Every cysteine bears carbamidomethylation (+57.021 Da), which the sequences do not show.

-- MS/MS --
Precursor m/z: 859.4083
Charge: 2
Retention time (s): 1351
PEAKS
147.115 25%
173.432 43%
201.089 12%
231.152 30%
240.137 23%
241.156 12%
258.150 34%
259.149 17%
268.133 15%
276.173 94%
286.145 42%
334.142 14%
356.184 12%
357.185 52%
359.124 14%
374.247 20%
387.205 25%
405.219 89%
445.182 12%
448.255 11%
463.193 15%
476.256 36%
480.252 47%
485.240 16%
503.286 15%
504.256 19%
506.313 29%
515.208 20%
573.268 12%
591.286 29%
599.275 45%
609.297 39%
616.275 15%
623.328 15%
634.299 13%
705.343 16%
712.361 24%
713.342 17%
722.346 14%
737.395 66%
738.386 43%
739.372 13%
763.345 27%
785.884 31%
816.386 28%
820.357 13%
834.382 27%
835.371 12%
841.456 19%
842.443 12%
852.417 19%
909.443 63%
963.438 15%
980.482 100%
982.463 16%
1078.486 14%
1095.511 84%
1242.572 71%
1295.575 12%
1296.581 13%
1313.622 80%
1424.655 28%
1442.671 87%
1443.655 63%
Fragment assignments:
y(1)	147.115
internal-EA	201.089
y(2)-H2O	258.150
b(2)-NH3	259.149
b(2)	276.173
internal-AFD	334.142
internal-DAGD	359.124
b(3)-H2O	387.205
b(3)	405.219
b(4)	476.256
y(4)	480.252
y(5)-H2O	591.286
y(5)	609.297
b(5)	623.328
y(6)	737.395
y(14)++	785.884
y(7)	852.417
y(8)	909.443
b(9)-H2O	963.438
y(9)	980.482
y(10)-NH3	1078.486
y(10)	1095.511
y(11)	1242.572
y(12)-NH3	1296.581
y(12)	1313.622
b(13)	1442.671
Plausible peptides:
- FKEAFDAGDKEGFEK (firm, 99%)
Modified residues: none | Chemical formula: C78H112N18O26 | Mass error: +1.5 ppm | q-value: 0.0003 | From protein: Ion-translocating oxidoreductase complex subunit B (rnfB, D5RF75) | Taxon: Fusobacterium nucleatum | Observed mass: 1716.802 Da | Stretches of unproven order: G12-F13

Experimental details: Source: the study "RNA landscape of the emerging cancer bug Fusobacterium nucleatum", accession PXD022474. The sample was obtained from Fusobacterium nucleatum subsp. nucleatum ATCC 23726. Conditions of this sample: strain: ATCC 23726. Digestion: trypsin. Acquisition details: instrument Orbitrap Fusion, fragmentation HCD.